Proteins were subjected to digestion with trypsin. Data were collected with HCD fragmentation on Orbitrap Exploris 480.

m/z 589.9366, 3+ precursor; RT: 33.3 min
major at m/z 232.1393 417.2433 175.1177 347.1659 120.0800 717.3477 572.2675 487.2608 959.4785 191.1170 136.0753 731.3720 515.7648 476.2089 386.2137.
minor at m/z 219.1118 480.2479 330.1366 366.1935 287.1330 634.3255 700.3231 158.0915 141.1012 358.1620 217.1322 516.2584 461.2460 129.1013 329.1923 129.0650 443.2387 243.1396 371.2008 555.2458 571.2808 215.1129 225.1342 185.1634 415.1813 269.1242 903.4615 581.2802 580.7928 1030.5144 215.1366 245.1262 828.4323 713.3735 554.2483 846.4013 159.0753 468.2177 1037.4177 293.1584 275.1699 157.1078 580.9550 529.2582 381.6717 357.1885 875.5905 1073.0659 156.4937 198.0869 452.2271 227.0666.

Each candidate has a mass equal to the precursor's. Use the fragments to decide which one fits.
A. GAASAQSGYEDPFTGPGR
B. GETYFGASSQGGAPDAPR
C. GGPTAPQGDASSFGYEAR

Answer: A
Looking at matched b and y ions, we get 12 for A, 1 for B and 1 for C.

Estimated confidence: 0.99
Fragment ions:
- 120.0800: immonium F
- 129.0650: b2
- 136.0753: immonium Y
- 157.1078: y1-H2O
- 158.0915: y1-NH3
- 159.0753: internal AS
- 175.1177: y1
- 215.1129: y2-NH3
- 217.1322: internal PF-CO
- 232.1393: y2
- 245.1262: internal PF
- 269.1242: b4-H2O
- 287.1330: b4
- 329.1923: y3
- 357.1885: y7-H2O²⁺
- 366.1935: y7²⁺
- 386.2137: y4
- 468.2177: b6-H2O
- 487.2608: y5
- 555.2458: b7-H2O
- 634.3255: y6
- 713.3735: y7-H2O
- 731.3720: y7
- 846.4013: y8
- 1037.4177: b11